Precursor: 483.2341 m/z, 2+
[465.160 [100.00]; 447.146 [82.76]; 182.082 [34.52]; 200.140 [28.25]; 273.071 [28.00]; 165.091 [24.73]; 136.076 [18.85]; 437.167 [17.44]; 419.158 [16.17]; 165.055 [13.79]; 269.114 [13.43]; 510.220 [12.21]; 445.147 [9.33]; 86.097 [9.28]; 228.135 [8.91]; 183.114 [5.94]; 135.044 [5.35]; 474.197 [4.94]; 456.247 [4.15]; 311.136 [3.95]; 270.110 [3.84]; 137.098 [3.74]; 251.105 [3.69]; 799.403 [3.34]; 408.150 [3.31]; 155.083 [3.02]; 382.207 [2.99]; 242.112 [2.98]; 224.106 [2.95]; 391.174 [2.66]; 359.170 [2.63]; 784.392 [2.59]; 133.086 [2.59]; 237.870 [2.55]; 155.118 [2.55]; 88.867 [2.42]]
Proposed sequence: NLLDPGSSY
Assignment confidence: near certain
Not ruled out: n/a
Theoretical neutral mass: 964.4502 Da | Cleavages seen: 4 of 8 | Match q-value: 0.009 | Protein match: PRKC apoptosis WT1 regulator protein (PAWR, Q96IZ0) | Taxon: Homo sapiens | Stretches of unproven order: N1-L2, L3-D4, P5-S7
Assigned peaks:
immonium L/I 86.097
immonium Y 136.076
y1 182.082
a2 200.140
b2 228.135
PGS internal 242.112
y2-H2O 251.105
y2 269.114
DPG internal 270.110
b4 456.247
y5 510.220
b8 784.392

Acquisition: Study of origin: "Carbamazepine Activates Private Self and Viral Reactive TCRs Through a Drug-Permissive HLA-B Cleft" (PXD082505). This one is from Homo sapiens. Experimental condition: strain: 721.221 B-lymphoblastoid cell line (monoallelic HLA); material: cells; genotype: HLA-B*15:02; treatment: no drug; extract: HLA class I-bound peptides (W6/32 immunoprecipitation, acid elution). The peptides under study were measured in the absence of a protease digestion step. Tandem mass spectra were obtained on Orbitrap Fusion by means of HCD fragmentation.